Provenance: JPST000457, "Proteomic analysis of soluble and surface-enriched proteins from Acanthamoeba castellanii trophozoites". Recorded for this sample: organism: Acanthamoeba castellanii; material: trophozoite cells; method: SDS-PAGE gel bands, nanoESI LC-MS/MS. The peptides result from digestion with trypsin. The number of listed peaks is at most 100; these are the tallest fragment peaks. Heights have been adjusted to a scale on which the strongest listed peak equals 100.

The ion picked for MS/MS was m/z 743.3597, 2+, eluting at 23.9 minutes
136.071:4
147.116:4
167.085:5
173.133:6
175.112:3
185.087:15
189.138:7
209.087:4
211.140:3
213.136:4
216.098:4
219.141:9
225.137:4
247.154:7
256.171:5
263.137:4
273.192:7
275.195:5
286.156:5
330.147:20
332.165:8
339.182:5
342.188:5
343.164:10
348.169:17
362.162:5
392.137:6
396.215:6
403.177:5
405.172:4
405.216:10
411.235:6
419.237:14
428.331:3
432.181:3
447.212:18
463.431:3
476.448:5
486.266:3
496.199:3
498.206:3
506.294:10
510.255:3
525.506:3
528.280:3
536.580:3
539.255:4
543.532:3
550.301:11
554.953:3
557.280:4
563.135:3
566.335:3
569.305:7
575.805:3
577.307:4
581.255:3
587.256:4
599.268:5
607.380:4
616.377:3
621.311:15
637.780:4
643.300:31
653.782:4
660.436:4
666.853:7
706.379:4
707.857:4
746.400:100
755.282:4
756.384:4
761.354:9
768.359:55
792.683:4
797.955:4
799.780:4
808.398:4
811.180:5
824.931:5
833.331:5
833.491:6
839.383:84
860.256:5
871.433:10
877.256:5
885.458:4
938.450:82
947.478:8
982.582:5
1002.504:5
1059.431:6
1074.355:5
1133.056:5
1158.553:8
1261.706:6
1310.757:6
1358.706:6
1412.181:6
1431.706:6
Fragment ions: 839.383: y7, 938.450: y8, 643.300: y11 2+
Interpretation: VTPSYVAFTDSE[+14.0157]R
ID confidence: 0.35
Not ruled out: VTPSYVAFTDSER[+14.0157] (0.30); VTPSYVAFTDTER (0.20); something else (0.15)